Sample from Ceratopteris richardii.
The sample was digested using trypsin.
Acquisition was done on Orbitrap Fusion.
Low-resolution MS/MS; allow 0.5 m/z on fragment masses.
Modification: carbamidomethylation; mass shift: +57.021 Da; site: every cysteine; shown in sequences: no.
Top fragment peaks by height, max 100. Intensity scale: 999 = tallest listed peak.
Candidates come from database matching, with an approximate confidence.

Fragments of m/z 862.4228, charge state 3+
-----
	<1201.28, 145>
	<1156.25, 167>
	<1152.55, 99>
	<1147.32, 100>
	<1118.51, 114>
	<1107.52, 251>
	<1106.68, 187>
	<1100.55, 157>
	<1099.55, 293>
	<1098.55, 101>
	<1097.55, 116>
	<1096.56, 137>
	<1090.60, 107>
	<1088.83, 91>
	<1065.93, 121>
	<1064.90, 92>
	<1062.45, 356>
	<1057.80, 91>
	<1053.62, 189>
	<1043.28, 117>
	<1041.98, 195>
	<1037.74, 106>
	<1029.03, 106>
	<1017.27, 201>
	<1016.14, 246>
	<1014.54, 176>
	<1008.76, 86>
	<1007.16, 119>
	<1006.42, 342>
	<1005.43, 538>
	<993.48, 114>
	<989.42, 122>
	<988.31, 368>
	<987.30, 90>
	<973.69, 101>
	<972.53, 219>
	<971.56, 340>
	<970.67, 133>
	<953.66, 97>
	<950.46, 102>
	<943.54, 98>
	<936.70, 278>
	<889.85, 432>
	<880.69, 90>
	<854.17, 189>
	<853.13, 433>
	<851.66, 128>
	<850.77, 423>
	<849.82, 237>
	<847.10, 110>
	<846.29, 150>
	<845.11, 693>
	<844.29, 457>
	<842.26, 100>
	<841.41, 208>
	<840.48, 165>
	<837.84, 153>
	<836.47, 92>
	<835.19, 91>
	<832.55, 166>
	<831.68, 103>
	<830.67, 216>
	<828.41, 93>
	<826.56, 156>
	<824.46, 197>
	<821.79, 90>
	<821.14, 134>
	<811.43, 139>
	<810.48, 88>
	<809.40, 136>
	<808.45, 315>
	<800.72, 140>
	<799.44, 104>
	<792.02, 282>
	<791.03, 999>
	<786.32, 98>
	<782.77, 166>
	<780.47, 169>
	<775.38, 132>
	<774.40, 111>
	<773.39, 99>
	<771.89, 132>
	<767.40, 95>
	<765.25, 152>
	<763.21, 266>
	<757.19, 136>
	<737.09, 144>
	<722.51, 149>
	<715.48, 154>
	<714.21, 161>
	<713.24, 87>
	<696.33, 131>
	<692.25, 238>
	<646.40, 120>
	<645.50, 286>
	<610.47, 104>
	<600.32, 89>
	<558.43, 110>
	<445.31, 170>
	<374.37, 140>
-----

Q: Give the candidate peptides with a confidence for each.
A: IDNQENGSFPVDGLQYYSIAVQK, probability 99%

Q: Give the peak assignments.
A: 445.31 [y4+], 558.43 [y5+], 808.45 [y7+], 971.56 [y8+], 1099.55 [y9+], 791.03 [y14++], 936.70 [y17++], 993.48 [y18++], 600.32 [b5+], 714.21 [b6+], 1005.43 [b9+], 889.85 [b16++], 1014.54 [b18++], 1106.68 [b20++], 1156.25 [b21++], 696.33 [b6-H2O+], 809.40 [y7+ 13C], 972.53 [y8+ 13C], 1006.42 [b9+ 13C], 1100.55 [y9+ 13C]

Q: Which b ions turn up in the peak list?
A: b5, b6, b9, b16, b18, b20 and b21.

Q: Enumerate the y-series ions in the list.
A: y4, y5, y7, y8, y9, y14, y17 and y18.

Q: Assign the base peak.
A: The identity of the m/z 791.03 peak is y14++: the last 14 residues (PVDGLQYYSIAVQK), charge 2+.